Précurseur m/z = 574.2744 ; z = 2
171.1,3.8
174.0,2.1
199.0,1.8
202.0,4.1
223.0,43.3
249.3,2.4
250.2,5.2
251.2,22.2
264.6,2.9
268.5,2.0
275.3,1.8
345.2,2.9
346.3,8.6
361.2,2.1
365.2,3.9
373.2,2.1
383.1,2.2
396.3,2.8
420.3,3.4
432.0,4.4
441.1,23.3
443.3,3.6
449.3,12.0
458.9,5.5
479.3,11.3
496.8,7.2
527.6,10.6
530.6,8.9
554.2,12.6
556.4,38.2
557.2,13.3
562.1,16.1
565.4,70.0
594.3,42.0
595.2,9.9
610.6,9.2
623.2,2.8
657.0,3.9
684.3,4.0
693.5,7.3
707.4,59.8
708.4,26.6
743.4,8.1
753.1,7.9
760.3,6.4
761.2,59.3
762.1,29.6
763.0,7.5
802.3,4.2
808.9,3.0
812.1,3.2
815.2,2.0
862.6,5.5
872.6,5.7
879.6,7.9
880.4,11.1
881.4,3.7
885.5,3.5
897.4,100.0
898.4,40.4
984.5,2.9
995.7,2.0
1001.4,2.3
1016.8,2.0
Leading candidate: SYW(kyn)LDNFAK
ID confidence: fairly confident
Mods: oxidation to kynurenine on W3; Molecular formula: C54H74N12O16; Error: -0.3 ppm; Bond coverage: 6 of 8; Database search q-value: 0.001; Species: Homo sapiens
Assignments:
365.2 y3
479.3 y4
594.3 y5
707.4 y6
897.4 y7
449.3 y7²⁺
251.2 b2
441.1 b3
554.2 b4
1001.4 b8
880.4 y7-NH3
984.5 b8-NH3
223.0 a2
565.4 precursor-H2O²⁺
595.2 y5 iso1
708.4 y6 iso1
881.4 y7-NH3 iso1
898.4 y7 iso1

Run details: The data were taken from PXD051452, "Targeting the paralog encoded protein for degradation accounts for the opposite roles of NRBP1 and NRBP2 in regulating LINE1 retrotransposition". This one is from Homo sapiens. Sample details: strain: MCF-7; material: cells; extract: immunoprecipitate, in-gel trypsin digest. The peptides result from digestion with trypsin. MS2 resolution: low (0.5 m/z tolerance).